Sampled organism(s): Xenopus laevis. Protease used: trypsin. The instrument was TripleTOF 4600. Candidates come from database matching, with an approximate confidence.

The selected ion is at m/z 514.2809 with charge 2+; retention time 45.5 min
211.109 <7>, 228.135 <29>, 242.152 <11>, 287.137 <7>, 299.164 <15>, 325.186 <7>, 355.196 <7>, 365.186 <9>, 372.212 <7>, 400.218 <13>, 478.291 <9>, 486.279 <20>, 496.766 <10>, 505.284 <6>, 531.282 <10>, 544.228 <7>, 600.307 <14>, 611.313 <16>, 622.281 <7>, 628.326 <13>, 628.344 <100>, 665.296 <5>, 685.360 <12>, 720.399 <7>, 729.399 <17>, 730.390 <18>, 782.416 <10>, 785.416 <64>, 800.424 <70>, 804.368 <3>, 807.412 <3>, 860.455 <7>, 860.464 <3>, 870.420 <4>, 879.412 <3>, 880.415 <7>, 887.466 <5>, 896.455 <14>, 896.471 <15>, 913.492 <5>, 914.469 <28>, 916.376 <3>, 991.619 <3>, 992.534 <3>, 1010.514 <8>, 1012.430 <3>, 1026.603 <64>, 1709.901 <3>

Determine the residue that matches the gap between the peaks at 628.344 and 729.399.
A difference of 101.055 is observed; it matches threonine (T), residue mass 101.048.

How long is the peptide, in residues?
It contains 9 residues.

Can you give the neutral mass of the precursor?
From (m/z − 1.00728) × 2 we get 1026.547 Da.

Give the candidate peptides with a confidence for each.
LNATPLNER
Confidence in the match: 0.99
Alternative assignments: n/a

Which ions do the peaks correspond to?
y4 = 531.282; y5 = 628.344; y6 = 729.399; y7 = 800.424; y8 = 914.469; b2 = 228.135; b4 = 400.218; y2-NH3 = 287.137; y5-NH3 = 611.313; y7-H2O = 782.416; y8-H2O = 896.455; b2-NH3 = 211.109; prec-H2O^2 = 505.284; internal PLN = 325.186

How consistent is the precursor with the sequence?
Calculated m/z 514.2802 implies an error of +1.4 ppm.

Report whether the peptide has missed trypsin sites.
Count: 0.

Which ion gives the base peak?
Peak at m/z 628.344, assigned y5: the last 5 residues (PLNER), charge 1+.

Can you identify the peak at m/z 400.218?
Assignment for m/z 400.218: b4, i.e. the first 4 residues (LNAT), charge 1+.